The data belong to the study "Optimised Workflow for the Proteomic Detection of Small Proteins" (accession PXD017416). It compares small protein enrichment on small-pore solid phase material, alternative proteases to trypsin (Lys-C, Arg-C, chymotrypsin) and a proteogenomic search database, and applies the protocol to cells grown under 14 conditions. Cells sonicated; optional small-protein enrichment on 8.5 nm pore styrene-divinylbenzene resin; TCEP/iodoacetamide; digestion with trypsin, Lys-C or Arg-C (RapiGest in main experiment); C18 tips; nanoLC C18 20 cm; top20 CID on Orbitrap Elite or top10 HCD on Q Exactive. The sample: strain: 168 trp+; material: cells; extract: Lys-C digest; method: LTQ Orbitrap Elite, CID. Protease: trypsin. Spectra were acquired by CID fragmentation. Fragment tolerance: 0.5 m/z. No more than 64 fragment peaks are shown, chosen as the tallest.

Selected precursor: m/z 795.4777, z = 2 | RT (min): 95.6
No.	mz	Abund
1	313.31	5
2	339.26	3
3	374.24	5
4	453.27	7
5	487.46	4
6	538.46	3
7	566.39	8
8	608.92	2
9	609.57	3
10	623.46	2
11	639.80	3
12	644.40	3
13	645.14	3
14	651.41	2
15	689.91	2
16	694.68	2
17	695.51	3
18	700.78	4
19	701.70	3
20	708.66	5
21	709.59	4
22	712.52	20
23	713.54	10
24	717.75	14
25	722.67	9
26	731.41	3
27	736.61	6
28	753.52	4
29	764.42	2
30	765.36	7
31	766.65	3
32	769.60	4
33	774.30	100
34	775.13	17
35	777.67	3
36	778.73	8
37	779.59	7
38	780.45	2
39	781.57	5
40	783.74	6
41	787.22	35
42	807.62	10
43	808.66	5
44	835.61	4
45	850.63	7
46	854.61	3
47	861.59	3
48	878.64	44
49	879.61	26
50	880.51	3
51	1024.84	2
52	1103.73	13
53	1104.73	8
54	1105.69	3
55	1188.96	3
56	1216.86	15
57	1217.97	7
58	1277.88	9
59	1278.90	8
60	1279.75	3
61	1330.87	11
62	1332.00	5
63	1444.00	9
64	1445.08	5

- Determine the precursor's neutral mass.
  The calculation (m/z − 1.00728) × 2 returns 1588.941 Da.

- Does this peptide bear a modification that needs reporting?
  Yes, modified as follows: carbamylation on the N-terminus.

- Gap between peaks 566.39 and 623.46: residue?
  Subtraction gives 57.07, which matches the residue mass of glycine (G) (57.02).

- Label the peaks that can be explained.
  b9 (878.64), b9 13C (879.61), y6 (712.52), b12 (1216.86), y14^2 (717.75), b11 (1103.73), b13 (1330.87), y6 13C (713.54), b8 (807.62), y13 (1277.88), b14^2 (722.67), b14 (1444.00), y13 13C (1278.90), b5 (566.39), b11 13C (1104.73), a9 (850.63), b12 13C (1217.97), b7 (736.61), b13 13C (1332.00), y3 (374.24), b14 13C (1445.08), b2 (313.31), b8 13C (808.66), y4 (487.46), y7-NH3 (766.65), b9-NH3 (861.59), y8 (854.61), y6-NH3 (695.51), a5 (538.46), y10 (1024.84), b6 (623.46)

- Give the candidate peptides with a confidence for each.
  [+43.0058]-LRPGVGLAAPQINIK, 85%

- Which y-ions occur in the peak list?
  y3, y4, y6, y8, y10, y13 and y14.